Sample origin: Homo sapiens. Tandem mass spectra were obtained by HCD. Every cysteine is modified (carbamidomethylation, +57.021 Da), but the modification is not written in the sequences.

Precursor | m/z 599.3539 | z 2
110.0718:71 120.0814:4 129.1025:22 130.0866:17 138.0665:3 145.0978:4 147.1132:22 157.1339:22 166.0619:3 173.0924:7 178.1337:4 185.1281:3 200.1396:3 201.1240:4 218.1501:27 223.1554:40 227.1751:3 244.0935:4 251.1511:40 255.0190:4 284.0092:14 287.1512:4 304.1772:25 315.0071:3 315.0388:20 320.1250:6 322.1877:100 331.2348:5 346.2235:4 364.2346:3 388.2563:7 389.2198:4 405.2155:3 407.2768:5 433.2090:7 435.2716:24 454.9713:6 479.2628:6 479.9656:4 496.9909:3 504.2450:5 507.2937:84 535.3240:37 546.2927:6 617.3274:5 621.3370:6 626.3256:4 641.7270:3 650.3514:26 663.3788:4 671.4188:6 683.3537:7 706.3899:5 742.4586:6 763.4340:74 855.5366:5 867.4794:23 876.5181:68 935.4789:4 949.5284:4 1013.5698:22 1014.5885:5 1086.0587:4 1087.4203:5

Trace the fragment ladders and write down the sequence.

For the precursor at m/z 599.3539 in charge state 2+, the neutral mass is 1196.693 Da.

y ladder as read from the C-terminus, with water plus a proton (19.018) as the base:
y1 147.1132: +128.0954 = K
y2 218.1501: +71.0369 = A
y3 331.2348: +113.0847 = L/I
y4 388.2563: +57.0215 = G
y5 535.3240: +147.0677 = F
y6 650.3514: +115.0274 = D
y7 763.4340: +113.0826 = L/I
y8 876.5181: +113.0841 = L/I
y9 1013.5698: +137.0517 = H
Subtracting the last y ion from MH+: 184.13 = possibly A + L/I (order not shown)

b series, N-terminal residue first, counted from a proton (1.007):
b2 185.1281: +184.1208 = possibly A + L/I (order not shown)
b3 322.1877: +137.0596 = H
b4 435.2716: +113.0839 = L/I
b6 663.3788: +228.1072 = possibly D + L/I, or E + V, or M + P (order not shown)
b8 867.4794: +204.1006 = possibly F + G (order not shown)
Whole peptide (MH+, less water) minus the last b ion: 312.21 = a gap consistent with R + R

Together the steps give [184.1208]HLLDFGLAK, with each open stretch written as its mass. I and L are not distinguished.

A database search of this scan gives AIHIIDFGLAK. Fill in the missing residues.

- AI: calculated 184.121, observed 184.1208
The peptide's calculated mass is 1196.692 Da.

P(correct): 99%
Peak identities:
y(1) 147.11
y(2) 218.15
y(3) 331.23
y(4) 388.26
y(5) 535.32
y(6) 650.35
y(7) 763.43
y(8) 876.52
y(9) 1013.57
y(9)^2 507.29
b(2) 185.13
b(3) 322.19
b(4) 435.27
b(6) 663.38
b(8) 867.48
y(1)-18 129.10
y(1)-17 130.09
y(2)-18 200.14
y(2)-17 201.12
b(3)-18 304.18
a(2) 157.13
a(4) 407.28
internal IH-28 223.16
internal II 227.18
internal IH 251.15
internal DFG 320.13
internal IHI 364.23
internal FGLA 389.22
internal IDFG 433.21
internal HIID 479.26
immonium H 110.07
immonium F 120.08